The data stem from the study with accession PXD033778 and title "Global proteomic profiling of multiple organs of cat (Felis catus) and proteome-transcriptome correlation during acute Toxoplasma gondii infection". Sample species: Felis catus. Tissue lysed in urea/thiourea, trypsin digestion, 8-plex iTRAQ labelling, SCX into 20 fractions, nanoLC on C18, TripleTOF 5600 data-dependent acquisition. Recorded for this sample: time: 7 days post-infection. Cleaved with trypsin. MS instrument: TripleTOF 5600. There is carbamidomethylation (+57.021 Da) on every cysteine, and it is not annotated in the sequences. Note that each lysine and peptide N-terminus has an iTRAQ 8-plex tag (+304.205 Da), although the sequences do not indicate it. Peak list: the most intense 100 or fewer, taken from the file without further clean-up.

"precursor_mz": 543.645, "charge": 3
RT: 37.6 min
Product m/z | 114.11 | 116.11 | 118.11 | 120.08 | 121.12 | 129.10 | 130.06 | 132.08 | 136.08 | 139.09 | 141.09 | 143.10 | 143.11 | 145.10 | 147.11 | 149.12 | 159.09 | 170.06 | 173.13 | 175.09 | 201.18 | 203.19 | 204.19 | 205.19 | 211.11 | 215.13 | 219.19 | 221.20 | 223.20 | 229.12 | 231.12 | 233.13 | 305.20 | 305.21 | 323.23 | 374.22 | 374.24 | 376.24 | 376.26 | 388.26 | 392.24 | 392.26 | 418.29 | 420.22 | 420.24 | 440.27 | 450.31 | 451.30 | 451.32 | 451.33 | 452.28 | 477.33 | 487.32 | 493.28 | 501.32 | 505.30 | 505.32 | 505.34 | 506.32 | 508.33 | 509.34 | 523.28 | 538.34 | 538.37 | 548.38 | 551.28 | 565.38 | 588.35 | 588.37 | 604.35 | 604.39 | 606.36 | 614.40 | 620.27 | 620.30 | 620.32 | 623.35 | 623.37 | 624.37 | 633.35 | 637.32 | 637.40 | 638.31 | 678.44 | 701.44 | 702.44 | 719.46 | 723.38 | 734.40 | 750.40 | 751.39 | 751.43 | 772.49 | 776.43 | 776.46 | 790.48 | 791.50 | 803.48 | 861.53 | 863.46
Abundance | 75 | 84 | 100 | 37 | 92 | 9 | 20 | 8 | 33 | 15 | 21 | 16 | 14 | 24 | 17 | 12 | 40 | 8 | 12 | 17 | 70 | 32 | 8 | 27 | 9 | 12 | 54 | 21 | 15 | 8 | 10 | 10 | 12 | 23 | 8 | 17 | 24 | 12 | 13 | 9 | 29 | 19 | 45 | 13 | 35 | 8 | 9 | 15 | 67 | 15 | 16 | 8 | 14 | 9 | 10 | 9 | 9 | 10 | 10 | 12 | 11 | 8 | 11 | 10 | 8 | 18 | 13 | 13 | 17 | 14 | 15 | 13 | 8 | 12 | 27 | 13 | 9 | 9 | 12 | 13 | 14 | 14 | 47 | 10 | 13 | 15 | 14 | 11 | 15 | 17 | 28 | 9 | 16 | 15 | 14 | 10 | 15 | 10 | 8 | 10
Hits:
1. DMSIIQWK (0.98)
Modifications: only the fixed ones | Elemental formula: C60[13C]14H121N17[15N]2O19S | Intensity explained: 35% | Bond coverage: 6 of 7 | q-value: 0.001 | Protein: EMAP like 4 (EML4, A0ABI7Z535) | Protein positions: 881-888 | Precursor neutral mass: 1627.913 Da | Order taken from the database: I5-Q6
Marked peaks: tag reporter 118.11, tag reporter 121.12, tag reporter 116.11, tag reporter 114.11, y_1 451.32, b_3 638.31, Imm-W 159.09, b_1 420.24, a_1 392.24, b_4 751.39, b_3-H2O 620.30, whole tag 305.21, b_2 551.28, y_2 637.40, a_2 523.28